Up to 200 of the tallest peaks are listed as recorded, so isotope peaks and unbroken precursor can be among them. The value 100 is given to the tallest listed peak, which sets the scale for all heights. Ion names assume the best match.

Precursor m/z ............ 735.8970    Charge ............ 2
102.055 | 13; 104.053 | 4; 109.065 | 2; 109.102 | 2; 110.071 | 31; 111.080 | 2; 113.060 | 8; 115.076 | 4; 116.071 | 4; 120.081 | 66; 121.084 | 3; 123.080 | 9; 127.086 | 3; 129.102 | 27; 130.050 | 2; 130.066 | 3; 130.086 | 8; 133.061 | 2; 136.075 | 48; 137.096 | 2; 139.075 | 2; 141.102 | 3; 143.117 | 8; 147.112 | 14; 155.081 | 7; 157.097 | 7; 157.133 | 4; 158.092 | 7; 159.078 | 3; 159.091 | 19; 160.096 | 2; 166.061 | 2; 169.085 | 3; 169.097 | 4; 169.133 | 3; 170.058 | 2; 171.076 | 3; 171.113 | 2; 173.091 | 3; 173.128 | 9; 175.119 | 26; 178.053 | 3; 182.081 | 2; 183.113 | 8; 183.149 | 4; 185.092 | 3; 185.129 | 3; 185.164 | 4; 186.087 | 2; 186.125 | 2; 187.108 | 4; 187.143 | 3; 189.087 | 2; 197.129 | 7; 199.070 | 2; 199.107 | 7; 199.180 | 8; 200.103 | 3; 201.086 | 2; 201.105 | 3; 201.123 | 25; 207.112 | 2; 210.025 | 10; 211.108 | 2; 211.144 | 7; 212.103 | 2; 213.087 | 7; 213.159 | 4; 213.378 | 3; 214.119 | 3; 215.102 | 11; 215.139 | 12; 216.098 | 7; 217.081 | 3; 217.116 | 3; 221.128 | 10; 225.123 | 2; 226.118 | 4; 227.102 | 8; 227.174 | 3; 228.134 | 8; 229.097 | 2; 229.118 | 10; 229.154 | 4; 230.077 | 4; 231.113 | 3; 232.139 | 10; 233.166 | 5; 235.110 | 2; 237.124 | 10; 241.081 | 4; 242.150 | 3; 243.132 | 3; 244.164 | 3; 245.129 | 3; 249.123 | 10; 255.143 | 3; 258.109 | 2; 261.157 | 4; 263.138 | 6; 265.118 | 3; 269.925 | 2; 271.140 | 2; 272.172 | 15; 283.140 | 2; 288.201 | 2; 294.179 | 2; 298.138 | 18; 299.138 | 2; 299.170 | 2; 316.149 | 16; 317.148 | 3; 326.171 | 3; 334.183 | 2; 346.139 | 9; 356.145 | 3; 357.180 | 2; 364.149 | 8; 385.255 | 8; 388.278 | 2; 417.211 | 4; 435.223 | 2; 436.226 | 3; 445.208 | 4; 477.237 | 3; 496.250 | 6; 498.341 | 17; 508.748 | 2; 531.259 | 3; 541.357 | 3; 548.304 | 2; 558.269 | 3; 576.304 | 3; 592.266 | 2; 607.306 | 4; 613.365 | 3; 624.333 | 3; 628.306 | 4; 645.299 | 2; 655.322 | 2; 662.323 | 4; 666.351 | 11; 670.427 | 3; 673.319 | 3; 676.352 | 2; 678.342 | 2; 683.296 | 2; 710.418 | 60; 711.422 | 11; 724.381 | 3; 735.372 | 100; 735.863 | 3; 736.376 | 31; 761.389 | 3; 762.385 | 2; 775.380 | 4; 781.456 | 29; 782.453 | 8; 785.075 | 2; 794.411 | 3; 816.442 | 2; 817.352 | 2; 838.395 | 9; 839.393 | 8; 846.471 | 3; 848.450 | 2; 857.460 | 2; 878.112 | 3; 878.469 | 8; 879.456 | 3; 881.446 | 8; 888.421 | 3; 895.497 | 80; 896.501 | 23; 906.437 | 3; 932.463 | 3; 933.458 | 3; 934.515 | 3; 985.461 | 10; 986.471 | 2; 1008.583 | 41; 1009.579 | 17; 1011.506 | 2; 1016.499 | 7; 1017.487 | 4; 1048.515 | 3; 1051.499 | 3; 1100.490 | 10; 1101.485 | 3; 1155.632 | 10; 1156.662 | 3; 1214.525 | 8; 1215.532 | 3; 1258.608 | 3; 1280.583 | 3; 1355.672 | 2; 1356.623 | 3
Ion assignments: 895.497 = y8; 120.081 = imm F; 710.418 = y6; 1008.583 = y9; 781.456 = y7; 175.119 = y1; 201.123 = internal DI-CO; 896.501 = y8 M+1; 298.138 = b3-H2O; 498.341 = y4; 1009.579 = y9 M+1; 316.149 = b3; 272.172 = y2; 215.102 = b2; 711.422 = y6 M+1; 229.118 = internal DI; 221.128 = internal TF-CO; 249.123 = internal TF; 346.139 = internal DTF-H2O; 878.469 = y8-NH3; 228.134 = internal LN; 199.180 = internal IL-CO; 364.149 = internal DTF; 782.453 = y7 M+1; 385.255 = y3; 211.144 = internal LP; 158.092 = y1-NH3; 213.087 = internal PD; 233.166 = internal FL-CO; 183.149 = internal LP-CO; 261.157 = internal FL; 445.208 = b4-H2O; 169.097 = internal AP; 187.108 = a2; 227.174 = internal IL; 613.365 = y5; 477.237 = internal DTFL; 255.143 = y2-NH3; 673.319 = b6-NH3; 185.092 = internal PD-CO; 326.171 = internal PDI; 231.113 = internal TF-H2O; 121.084 = imm F M+1; 576.304 = b5; 217.081 = internal DT; 141.102 = internal AP-CO; 186.087 = internal NA; 299.170 = internal LNA; 548.304 = a5; 189.087 = internal DT-CO; 199.070 = internal DT-H2O; 283.140 = internal NAP
Top candidate: VDTFLNAPDILPR [almost certain, 99%]
Formula: C67H107N17O20
Calculated mass: 1469.7878 Da
Intensity explained: 44%
Bond coverage: 11 of 12
Species: Homo sapiens
Observed mass: 1469.779 Da

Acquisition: The sample comes from Homo sapiens. The sample: material: lung tissue; clinical group: adjacent non-malignant lung tissue; method: nanoLC-MS/MS, Q Exactive Plus, data-dependent, label-free. Fragmentation used: HCD.